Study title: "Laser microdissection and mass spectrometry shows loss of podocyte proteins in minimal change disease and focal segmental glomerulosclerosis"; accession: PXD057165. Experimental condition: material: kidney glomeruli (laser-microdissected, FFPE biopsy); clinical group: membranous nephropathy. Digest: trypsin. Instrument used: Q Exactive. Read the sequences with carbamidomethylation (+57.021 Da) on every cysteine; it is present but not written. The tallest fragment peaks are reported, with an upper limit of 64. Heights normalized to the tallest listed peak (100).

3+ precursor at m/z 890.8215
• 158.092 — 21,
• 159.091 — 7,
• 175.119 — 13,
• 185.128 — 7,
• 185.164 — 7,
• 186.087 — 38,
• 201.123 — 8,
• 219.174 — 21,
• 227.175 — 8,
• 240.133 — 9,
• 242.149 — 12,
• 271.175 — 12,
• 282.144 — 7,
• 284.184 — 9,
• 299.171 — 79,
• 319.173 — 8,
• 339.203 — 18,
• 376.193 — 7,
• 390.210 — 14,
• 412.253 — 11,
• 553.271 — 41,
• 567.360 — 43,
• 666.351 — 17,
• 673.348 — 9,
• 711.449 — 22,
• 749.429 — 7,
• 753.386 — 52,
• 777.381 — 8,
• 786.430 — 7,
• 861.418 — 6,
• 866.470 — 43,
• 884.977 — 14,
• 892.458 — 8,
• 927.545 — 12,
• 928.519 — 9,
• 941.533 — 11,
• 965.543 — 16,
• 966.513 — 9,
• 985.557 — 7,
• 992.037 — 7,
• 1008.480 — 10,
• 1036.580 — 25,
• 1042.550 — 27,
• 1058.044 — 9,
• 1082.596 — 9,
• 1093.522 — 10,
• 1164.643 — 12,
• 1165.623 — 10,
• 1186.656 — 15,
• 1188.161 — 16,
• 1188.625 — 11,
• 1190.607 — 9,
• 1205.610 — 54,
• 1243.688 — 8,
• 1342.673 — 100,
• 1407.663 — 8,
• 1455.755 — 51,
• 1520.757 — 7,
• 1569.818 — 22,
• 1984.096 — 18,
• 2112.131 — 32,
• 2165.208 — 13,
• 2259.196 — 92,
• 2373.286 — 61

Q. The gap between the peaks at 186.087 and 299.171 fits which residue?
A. Gap 113.084: leucine or isoleucine (L/I), residue mass 113.084.

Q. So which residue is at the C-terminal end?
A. R = arginine.

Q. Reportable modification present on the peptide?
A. Nope.

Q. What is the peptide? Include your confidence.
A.
1. NAILFETISLIIHYDSEPNLLVR (almost certain, 99%)

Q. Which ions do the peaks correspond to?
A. y1 +R at 175.119, y6 at 711.449, y9 +DSE at 1042.550, y10 +Y at 1205.610, y11 +H at 1342.673, y12 +I at 1455.755, y15(2+) +SLI at 884.977, y18 +ETI at 2112.131, y19 +F at 2259.196, b2 +NA at 186.087, b3 +I at 299.171, b4 +L at 412.253, b3-17 at 282.144, a2 at 158.092, a3 at 271.175, int(AI) at 185.128, int(IS) at 201.123, int(IL) at 227.175

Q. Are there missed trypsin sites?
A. There are none.

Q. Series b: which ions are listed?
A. b2, b3 and b4.